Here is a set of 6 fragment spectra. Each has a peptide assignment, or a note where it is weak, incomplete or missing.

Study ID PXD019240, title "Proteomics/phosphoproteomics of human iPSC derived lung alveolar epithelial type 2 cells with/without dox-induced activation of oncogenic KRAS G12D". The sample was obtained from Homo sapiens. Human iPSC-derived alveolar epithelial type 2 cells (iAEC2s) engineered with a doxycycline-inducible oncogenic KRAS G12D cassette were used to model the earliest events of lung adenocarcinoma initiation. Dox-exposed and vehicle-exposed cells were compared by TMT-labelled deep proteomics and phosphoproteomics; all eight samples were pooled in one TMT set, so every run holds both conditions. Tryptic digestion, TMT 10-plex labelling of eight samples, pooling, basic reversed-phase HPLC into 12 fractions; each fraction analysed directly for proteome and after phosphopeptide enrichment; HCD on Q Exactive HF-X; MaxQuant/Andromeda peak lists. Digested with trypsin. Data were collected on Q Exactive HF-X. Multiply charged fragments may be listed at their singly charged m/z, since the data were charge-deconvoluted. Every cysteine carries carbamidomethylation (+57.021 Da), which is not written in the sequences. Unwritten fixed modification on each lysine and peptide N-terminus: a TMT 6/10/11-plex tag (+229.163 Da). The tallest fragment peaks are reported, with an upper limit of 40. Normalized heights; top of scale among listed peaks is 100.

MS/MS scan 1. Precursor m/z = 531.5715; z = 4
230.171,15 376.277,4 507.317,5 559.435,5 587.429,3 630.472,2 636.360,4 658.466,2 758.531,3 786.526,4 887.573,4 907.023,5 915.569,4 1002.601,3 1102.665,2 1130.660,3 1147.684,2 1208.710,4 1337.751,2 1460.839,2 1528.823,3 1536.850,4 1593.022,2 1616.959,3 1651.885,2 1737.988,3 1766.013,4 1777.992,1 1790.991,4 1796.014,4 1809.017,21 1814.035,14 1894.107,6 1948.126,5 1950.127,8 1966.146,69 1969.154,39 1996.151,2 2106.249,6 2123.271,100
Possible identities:
  KAQESQKEMK - 90%
Peaks accounted for:
2123.271	precursor
230.171	whole tag
507.317	y2
559.435	a1
1208.710	y6
786.526	b3
376.277	y1
887.573	a4
915.569	b4
1536.850	y9
636.360	y3
587.429	b1
1616.959	b8
1130.660	b6
758.531	a3
1002.601	b5
1337.751	y7
658.466	b2
1102.665	a6
630.472	a2

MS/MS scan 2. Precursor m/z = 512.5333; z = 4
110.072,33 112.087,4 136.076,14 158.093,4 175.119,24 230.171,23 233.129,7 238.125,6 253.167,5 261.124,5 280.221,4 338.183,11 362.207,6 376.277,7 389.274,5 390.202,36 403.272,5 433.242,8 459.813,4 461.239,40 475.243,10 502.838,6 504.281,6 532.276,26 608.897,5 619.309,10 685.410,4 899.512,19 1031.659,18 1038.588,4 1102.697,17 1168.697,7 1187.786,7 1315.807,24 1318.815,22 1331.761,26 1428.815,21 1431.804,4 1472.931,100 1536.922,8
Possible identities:
  CAASPYLRPLTLHYR - 99%
Peaks accounted for:
461.239	b2
390.202	b1
110.072	imm H
1331.761	y10
532.276	b3
175.119	y1
230.171	whole tag
1428.815	y11
899.512	y7
136.076	imm Y
338.183	y2
619.309	b4
475.243	y3
433.242	a2
1168.697	y9
233.129	internal-PY-CO
362.207	a1
504.281	a3
238.125	y3^2
261.124	internal-PY
158.093	y1-NH3
112.087	imm R-NH3
1038.588	y8-NH3

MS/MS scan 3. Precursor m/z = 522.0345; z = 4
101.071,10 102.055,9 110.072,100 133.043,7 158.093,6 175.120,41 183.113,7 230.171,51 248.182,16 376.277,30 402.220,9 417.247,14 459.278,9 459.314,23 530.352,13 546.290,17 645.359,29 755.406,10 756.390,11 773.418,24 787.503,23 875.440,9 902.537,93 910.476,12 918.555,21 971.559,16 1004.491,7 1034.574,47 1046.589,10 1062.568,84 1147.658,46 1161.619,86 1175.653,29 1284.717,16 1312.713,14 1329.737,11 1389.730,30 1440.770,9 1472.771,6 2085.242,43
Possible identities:
  AKEDCIHQVELER - 99%
Peaks accounted for:
110.072	imm H
902.537	b4
1062.568	b5
230.171	whole tag
1034.574	a5
1147.658	a6
175.120	y1
1175.653	b6
645.359	y5
773.418	y6
787.503	b3
546.290	y4
1284.717	a7
417.247	y3
1312.713	b7
910.476	y7
756.390	y6-NH3
755.406	y6-H2O
101.071	imm Q
102.055	imm E
1440.770	b8
133.043	imm C(cam)
158.093	y1-NH3

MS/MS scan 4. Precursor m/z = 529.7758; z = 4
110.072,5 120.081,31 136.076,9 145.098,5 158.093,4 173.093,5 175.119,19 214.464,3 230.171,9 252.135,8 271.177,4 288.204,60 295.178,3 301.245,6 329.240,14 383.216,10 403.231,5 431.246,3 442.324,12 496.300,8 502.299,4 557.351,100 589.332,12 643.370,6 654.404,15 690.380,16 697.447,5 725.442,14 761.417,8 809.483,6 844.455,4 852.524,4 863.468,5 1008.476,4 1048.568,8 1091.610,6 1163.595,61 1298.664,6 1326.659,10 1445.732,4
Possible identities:
  KWCDDYFFIAHR - 99%
Peaks accounted for:
1163.595	b5
120.081	imm F
175.119	y1
1326.659	b6
383.216	y3
136.076	imm Y
230.171	whole tag
1048.568	b4
496.300	y4
1298.664	a6
643.370	y5
110.072	imm H
158.093	y1-NH3

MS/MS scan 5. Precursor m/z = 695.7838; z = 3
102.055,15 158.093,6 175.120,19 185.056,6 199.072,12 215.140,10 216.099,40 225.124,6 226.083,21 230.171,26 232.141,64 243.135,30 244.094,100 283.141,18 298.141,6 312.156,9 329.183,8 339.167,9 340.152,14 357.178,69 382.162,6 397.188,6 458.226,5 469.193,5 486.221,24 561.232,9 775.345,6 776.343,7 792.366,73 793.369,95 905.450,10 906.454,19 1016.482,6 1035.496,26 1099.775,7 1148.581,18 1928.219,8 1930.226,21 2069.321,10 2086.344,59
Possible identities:
  SVQETVLPIKKR - 60%
  anything else - 40%
Peaks accounted for:
230.171	whole tag
175.120	y1
102.055	imm E
1099.775	y5
158.093	y1-NH3

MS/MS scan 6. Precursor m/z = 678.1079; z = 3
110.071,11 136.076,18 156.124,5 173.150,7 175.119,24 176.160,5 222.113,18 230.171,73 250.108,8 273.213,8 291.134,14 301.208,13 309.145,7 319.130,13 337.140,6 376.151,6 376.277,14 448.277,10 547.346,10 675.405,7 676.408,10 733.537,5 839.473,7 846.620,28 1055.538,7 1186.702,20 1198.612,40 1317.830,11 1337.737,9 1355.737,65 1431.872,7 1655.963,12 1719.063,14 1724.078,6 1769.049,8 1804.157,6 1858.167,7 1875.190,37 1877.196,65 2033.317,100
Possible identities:
  LKAWNDIKK - 90%
Peaks accounted for:
230.171	whole tag
846.620	y3
1186.702	b6
376.277	y1
733.537	y2